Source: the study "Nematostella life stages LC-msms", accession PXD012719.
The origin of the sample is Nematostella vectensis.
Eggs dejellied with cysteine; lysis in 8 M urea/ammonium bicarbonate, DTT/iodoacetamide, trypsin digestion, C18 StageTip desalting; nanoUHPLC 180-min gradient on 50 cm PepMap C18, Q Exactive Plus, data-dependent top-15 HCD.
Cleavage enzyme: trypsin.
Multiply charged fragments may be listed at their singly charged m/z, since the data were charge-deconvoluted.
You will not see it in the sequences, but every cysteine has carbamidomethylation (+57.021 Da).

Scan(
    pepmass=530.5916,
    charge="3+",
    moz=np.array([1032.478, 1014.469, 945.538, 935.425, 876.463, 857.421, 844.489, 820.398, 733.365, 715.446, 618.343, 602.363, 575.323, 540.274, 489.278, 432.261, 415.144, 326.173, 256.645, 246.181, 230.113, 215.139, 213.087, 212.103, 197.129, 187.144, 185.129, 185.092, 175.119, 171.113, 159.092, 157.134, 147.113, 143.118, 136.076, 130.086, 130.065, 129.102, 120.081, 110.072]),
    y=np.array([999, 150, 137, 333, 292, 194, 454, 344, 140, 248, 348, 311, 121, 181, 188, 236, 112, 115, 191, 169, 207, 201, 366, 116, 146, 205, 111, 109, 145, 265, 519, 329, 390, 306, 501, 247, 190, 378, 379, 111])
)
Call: VATQGTPDSDWWVK, probability 0.99
Modifications: none | Elemental formula: C72H104N18O23 | Calculated mass: 1588.7522 Da | Precursor error: +0.5 ppm | Explained intensity: 56% | Organism: Nematostella vectensis | Neutral mass: 1588.753 Da
Explained peaks:
y1 +K: 147.113
y2 +V: 246.181
y3 +W: 432.261
y4 +W: 618.343
y5 +D: 733.365
y6 +S: 820.398
y7 +D: 935.425
y8 +P: 1032.478
b2 +VA: 171.113
y1-H2O: 129.102
y1-NH3: 130.086
y8-H2O: 1014.469
b6-H2O: 540.274
a2: 143.118
PD-CO internal: 185.092
TQ-H2O internal: 212.103
PD internal: 213.087
TQ internal: 230.113
PDSD internal: 415.144
immonium W: 159.092